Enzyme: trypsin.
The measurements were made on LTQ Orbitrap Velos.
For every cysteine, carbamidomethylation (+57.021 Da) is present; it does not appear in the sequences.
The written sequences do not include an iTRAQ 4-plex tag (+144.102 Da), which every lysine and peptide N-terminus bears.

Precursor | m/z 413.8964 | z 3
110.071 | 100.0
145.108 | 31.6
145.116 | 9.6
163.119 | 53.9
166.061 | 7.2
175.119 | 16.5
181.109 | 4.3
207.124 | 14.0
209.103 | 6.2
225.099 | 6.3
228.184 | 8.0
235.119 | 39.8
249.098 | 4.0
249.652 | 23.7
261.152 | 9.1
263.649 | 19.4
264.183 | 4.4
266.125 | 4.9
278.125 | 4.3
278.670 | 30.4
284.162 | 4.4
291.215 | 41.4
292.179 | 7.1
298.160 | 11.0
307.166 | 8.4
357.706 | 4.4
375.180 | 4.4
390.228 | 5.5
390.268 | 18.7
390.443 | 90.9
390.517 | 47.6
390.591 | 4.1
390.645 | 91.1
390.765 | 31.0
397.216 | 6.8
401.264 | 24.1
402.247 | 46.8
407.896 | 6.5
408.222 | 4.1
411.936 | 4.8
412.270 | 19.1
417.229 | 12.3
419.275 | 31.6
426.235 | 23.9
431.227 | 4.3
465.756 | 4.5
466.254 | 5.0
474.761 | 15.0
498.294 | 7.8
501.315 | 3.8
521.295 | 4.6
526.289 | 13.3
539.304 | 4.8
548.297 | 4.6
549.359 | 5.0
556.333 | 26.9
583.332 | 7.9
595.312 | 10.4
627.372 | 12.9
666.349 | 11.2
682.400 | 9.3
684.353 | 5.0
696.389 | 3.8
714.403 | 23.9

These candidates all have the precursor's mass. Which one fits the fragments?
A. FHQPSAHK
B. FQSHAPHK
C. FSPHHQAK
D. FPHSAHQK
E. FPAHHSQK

Option: D; peptide: FPHSAHQK. Matched fragment ions of the b and y series: 3 for A, 3 for B, 5 for C, 13 for D and 5 for E.

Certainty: 0.90
Fragment matches:
291.22  y1
419.28  y2
556.33  y3
278.67  y3^2+
627.37  y4
714.40  y5
357.71  y5^2+
426.24  y6^2+
474.76  y7^2+
292.18  b1
526.29  b3
263.65  b3^2+
307.17  b4^2+
401.26  y2-H2O
402.25  y2-NH3
539.30  y3-NH3
696.39  y5-H2O
417.23  y6-H2O^2+
465.76  y7-H2O^2+
595.31  b4-H2O
298.16  b4-H2O^2+
666.35  b5-H2O
264.18  a1
498.29  a3
407.90  prec-H2O^3+
408.22  prec-NH3^3+
181.11  internal AH-CO
207.12  internal PH-CO
209.10  internal AH
225.10  internal HS
235.12  internal PH
266.13  internal HQ
110.07  H immonium
466.25  y7-H2O^2+ 13C